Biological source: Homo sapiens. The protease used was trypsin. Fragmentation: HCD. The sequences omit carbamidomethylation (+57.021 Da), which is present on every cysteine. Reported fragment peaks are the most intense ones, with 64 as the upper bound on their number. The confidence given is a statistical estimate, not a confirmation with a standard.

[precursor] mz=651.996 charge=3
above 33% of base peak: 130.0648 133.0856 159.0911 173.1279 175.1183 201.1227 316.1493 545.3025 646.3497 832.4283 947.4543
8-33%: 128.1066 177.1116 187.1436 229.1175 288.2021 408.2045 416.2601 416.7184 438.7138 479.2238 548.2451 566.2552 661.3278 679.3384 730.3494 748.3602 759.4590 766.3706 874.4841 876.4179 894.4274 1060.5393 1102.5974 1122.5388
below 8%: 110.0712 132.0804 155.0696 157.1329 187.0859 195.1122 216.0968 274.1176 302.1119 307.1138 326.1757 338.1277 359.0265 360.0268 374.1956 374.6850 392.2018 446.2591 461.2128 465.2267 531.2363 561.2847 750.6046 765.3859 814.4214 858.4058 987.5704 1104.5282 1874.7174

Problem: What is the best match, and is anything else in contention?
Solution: [+42.0106]-LGEHSLSQLDWTEQIR, 99%

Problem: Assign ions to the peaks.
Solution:
y1+ +R: 175.1183
y2+ +I: 288.2021
y3+ +Q: 416.2601
y4+ +E: 545.3025
y5+ +T: 646.3497
y6+ +W: 832.4283
y6++: 416.7184
y7+ +D: 947.4543
y8+ +L: 1060.5393
b4+: 479.2238
b5+ +S: 566.2552
b6+ +L: 679.3384
b7+ +S: 766.3706
b8+ +Q: 894.4274
b10+ +LD: 1122.5388
y6-H2O+: 814.4214
y6-NH3++: 408.2045
y7-H2O++: 465.2267
b2-H2O+: 195.1122
b4-H2O+: 461.2128
b5-H2O+: 548.2451
b6-H2O+: 661.3278
b7-H2O+: 748.3602
b7-H2O++: 374.6850
b8-H2O+: 876.4179
b8-H2O++: 438.7138
b10-H2O+: 1104.5282
a1+: 128.1066
int SL-CO: 173.1279
int SL: 201.1227
int SQ: 216.0968
int LD: 229.1175
int DW-CO: 274.1176
int DW: 302.1119
imm. H: 110.0712
imm. W: 159.0911

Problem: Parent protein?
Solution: Kallikrein-12 (KLK12, Q9UKR0), residues 72 to 87.

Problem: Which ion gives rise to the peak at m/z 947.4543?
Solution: m/z 947.4543 is identified as y7+, representing the last 7 residues (DWTEQIR), charge 1+.

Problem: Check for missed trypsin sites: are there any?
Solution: Zero missed sites.

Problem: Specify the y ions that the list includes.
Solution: y1, y2, y3, y4, y5, y6, y7 and y8.